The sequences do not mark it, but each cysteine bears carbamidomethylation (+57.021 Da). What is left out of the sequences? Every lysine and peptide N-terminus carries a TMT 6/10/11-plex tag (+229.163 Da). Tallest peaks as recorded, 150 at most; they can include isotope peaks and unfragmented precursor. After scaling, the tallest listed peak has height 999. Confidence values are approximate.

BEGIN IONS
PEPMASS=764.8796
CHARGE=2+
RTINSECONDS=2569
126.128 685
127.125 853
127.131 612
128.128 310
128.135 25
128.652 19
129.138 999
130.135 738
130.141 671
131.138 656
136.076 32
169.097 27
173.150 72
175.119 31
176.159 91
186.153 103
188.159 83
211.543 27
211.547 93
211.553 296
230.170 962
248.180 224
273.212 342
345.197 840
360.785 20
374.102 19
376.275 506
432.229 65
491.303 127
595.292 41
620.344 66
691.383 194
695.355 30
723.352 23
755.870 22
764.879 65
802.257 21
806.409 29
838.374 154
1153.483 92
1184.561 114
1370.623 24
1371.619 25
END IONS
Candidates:
1. N[Deamidated]SYQDAEDK (high)
PTMs: deamidation on N1
Explained intensity: 85%
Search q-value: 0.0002
Protein: Caldesmon 1 (Cald1, E9QA15)
Stretches of unproven order: none
Matched peaks:
* 129.138 = reporter
* 230.170 = whole tag
* 127.125 = reporter
* 345.197 = b1
* 130.135 = reporter
* 126.128 = reporter
* 130.141 = reporter
* 131.138 = reporter
* 127.131 = reporter
* 376.275 = y1
* 128.128 = reporter
* 691.383 = y4
* 838.374 = b5
* 491.303 = y2
* 1184.561 = y8
* 1153.483 = b8
* 620.344 = y3
* 432.229 = b2
* 764.879 = precursor++
* 595.292 = b3
* 136.076 = imm. Y
* 695.355 = a4
* 806.409 = y5
* 128.135 = reporter
* 723.352 = b4
* 755.870 = precursor-H2O++

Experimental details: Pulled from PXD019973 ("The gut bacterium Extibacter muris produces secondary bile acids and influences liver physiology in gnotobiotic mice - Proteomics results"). Species: Mus musculus. Experimental condition: material: liver. The proteins were cleaved with trypsin. Data were collected on Q Exactive HF.